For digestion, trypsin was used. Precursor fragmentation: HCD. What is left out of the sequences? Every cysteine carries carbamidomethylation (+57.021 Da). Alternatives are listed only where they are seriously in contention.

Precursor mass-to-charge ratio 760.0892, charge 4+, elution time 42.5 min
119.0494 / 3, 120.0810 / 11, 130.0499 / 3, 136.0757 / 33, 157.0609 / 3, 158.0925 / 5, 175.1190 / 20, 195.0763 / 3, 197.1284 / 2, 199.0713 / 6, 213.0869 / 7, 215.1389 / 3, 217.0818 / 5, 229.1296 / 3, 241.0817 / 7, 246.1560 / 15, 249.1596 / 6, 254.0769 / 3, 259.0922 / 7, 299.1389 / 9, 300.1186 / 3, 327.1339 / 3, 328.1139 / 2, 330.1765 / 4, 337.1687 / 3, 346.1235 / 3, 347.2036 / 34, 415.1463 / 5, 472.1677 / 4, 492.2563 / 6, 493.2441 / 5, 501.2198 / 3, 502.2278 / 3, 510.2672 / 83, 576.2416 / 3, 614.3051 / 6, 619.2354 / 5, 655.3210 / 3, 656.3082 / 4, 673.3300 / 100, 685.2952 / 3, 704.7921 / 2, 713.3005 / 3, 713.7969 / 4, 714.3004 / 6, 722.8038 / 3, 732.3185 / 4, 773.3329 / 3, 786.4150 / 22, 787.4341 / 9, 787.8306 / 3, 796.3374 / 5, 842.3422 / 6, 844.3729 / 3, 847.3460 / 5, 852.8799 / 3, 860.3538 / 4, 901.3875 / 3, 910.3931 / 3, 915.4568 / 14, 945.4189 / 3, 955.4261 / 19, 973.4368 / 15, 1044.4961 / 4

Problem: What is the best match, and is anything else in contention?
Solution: ETEPHHELPDSDGFLDSSEEIYYTAR, probability 99%

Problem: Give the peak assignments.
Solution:
  120.0810 imm F
  136.0757 imm Y
  158.0925 y1-NH3
  175.1190 y1
  199.0713 int SE-H2O
  213.0869 b2-H2O
  217.0818 int SE
  229.1296 y2-NH3
  241.0817 int EE-H2O
  246.1560 y2
  259.0922 int EE
  299.1389 int YY-CO
  300.1186 int PDS
  327.1339 int YY
  328.1139 int SEE-H2O
  330.1765 y3-NH3
  337.1687 y5 2+
  346.1235 int SEE
  347.2036 y3
  415.1463 int PDSD
  472.1677 int PDSDG
  492.2563 y4-H2O
  493.2441 y4-NH3
  501.2198 int EPHH
  510.2672 y4
  576.2416 b5-H2O
  614.3051 int PHHEL
  619.2354 int PDSDGF
  655.3210 y5-H2O
  656.3082 y5-NH3
  673.3300 y5
  713.3005 b6-H2O
  713.7969 b13-H2O 2+
  714.3004 b13-H2O 2+ isotope
  722.8038 b13 2+
  786.4150 y6
  796.3374 b14 2+
  842.3422 b7-H2O
  852.8799 b15 2+
  860.3538 b7
  901.3875 b16-H2O 2+
  910.3931 b16 2+
  915.4568 y7
  955.4261 b8-H2O
  973.4368 b8
  1044.4961 y8